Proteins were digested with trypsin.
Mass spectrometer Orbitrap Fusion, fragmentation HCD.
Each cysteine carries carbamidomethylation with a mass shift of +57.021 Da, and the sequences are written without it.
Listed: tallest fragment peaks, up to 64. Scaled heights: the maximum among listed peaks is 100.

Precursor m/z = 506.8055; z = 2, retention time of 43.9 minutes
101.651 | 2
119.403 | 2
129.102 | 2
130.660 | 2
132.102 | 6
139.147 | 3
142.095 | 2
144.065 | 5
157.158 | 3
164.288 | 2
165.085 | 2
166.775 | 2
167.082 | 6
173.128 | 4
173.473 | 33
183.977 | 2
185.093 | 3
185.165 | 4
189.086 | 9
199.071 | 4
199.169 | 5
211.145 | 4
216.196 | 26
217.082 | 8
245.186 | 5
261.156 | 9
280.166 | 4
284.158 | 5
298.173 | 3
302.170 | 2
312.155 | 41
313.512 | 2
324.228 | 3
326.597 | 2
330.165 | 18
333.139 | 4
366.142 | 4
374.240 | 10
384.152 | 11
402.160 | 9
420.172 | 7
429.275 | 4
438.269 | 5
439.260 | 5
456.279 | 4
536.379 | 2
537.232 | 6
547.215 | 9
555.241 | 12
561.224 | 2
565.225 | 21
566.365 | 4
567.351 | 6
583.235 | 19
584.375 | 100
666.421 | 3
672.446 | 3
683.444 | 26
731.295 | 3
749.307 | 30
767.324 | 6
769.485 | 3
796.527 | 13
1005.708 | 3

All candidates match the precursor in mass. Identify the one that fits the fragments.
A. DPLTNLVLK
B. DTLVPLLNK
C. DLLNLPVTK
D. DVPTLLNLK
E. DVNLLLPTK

Select B (DTLVPLLNK).

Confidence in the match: 0.99
Interpreted peaks: 584.375 [y5], 312.155 [b3-H2O], 683.444 [y6], 330.165 [b3], 796.527 [y7], 374.240 [y3], 189.086 [a2], 261.156 [y2], 217.082 [b2], 567.351 [y5-NH3], 438.269 [PLLN internal], 211.145 [PL internal], 199.071 [b2-H2O], 324.228 [PLL internal], 666.421 [y6-NH3], 302.170 [a3], 129.102 [y1-H2O]